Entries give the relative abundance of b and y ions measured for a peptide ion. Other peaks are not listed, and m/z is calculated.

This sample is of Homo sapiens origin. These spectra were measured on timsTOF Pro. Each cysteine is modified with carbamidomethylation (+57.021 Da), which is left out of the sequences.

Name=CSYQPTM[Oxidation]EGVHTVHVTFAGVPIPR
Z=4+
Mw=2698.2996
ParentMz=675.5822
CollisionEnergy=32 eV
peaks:
241.658[0.56] <y4²⁺>;
248.070[0.49] <b2>;
272.172[0.51] <y2>;
385.256[0.49] <y3>;
411.133[0.22] <b3>;
479.279[0.34] <y9²⁺>;
482.309[1.00] <y4>;
539.192[0.45] <b4>;
581.377[0.61] <y5>;
597.343[0.45] <y11²⁺>;
638.398[0.67] <y6>;
697.401[0.32] <y13²⁺>;
704.287[0.31] <b12²⁺>;
709.436[0.46] <y7>;
765.931[0.39] <y14²⁺>;
815.465[0.47] <y15²⁺>;
822.351[0.29] <b14²⁺>;
843.976[0.45] <y16²⁺>;
856.504[0.27] <y8>;
871.885[0.45] <b15²⁺>;
884.328[0.24] <b7>;
908.497[0.48] <y17²⁺>;
922.409[0.25] <b16²⁺>;
957.552[0.45] <y9>;
982.015[0.20] <y18²⁺>;
1032.538[0.39] <y19²⁺>;
1056.620[0.17] <y10>;
1070.392[0.07] <b9>;
1081.065[0.33] <y20²⁺>;
1193.679[0.16] <y11>

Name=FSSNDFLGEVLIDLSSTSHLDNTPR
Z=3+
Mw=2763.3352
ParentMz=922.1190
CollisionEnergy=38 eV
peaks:
322.140[0.33] <b3>;
426.720[0.45] <y7²⁺>;
436.183[0.40] <b4>;
487.262[0.08] <y4>;
551.210[0.43] <b5>;
602.289[0.57] <y5>;
698.278[0.26] <b6>;
715.373[0.24] <y6>;
721.847[0.55] <y13²⁺>;
778.389[0.52] <y14²⁺>;
811.362[0.05] <b7>;
834.931[0.30] <y15²⁺>;
852.432[1.00] <y7>;
948.987[0.73] <y17²⁺>;
977.497[0.36] <y18²⁺>;
1025.492[0.48] <b19²⁺>;
1034.039[0.16] <y19²⁺>;
1107.574[0.35] <y20²⁺>;
1165.087[0.34] <y21²⁺>;
1209.579[0.36] <b11>

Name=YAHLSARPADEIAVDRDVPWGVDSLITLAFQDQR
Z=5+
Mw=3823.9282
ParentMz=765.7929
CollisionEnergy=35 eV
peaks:
303.178[0.29] <y2>;
372.167[0.37] <b3>;
382.688[0.32] <y6²⁺>;
489.754[0.40] <y8²⁺>;
541.773[0.28] <b10²⁺>;
546.263[0.42] <y4>;
662.836[0.27] <b12²⁺>;
693.331[0.94] <y5>;
764.369[1.00] <y6>;
877.453[0.10] <y7>;
940.966[0.31] <b17²⁺>;
978.500[0.34] <y8>;
990.500[0.15] <b18²⁺>;
1082.538[0.17] <b10>;
1091.584[0.19] <y9>;
1132.066[0.35] <b20²⁺>;
1160.577[0.19] <b21²⁺>;
1267.625[0.25] <b23²⁺>

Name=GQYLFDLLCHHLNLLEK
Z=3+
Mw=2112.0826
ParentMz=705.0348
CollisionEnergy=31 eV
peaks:
349.151[0.70] <b3>;
462.235[1.00] <b4>;
582.303[0.48] <y9²⁺>;
638.845[0.39] <y10²⁺>;
695.387[0.47] <y11²⁺>;
724.330[0.28] <b6>;
752.901[0.90] <y12²⁺>;
826.435[0.66] <y13²⁺>;
866.509[0.12] <y7>;
882.977[0.46] <y14²⁺>;
964.509[0.39] <y15²⁺>